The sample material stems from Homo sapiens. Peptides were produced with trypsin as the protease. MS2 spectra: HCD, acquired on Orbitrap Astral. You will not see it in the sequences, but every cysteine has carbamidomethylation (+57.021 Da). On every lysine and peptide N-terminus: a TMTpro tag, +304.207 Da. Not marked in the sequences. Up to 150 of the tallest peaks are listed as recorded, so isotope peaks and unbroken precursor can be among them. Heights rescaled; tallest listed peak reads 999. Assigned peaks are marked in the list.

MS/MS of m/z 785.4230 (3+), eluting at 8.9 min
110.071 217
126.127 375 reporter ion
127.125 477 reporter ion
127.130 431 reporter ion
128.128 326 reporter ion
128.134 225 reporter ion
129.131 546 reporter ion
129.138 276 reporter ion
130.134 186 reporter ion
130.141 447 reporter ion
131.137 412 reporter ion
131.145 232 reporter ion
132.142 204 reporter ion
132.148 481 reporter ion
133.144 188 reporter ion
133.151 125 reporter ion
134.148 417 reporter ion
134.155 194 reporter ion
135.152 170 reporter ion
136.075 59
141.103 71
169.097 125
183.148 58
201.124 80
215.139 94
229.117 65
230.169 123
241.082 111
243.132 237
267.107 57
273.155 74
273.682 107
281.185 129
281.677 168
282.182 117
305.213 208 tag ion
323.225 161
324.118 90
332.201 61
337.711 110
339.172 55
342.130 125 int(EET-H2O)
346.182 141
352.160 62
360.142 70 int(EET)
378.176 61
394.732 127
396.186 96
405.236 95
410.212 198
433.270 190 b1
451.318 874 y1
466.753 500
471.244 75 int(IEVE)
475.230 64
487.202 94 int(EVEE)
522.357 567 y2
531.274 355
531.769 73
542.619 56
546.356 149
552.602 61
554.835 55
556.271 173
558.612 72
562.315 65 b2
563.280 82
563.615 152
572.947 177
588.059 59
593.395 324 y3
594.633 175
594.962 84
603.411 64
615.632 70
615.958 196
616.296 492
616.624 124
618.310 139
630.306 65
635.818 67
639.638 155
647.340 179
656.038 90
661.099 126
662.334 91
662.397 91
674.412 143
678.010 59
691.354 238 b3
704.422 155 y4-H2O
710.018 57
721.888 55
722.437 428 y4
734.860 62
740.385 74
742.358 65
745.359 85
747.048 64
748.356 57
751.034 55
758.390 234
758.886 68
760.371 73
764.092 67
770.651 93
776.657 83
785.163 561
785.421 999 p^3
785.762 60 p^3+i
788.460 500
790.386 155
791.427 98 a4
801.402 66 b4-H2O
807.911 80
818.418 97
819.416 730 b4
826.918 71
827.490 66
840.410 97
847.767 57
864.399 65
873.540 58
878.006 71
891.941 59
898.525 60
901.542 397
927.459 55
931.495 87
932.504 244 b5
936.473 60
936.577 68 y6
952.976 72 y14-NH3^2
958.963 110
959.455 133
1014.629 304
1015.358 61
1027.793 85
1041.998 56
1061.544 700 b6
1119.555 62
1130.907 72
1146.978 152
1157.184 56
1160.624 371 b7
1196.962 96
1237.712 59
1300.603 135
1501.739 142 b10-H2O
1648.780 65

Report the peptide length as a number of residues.
Peptide length = 15 residues.

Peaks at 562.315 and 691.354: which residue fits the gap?
The gap equals 129.039 and corresponds to glutamate (E), which has a residue mass of 129.043.

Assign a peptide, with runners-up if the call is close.
QEEQIEVEETIEAAK
P(correct): 0.99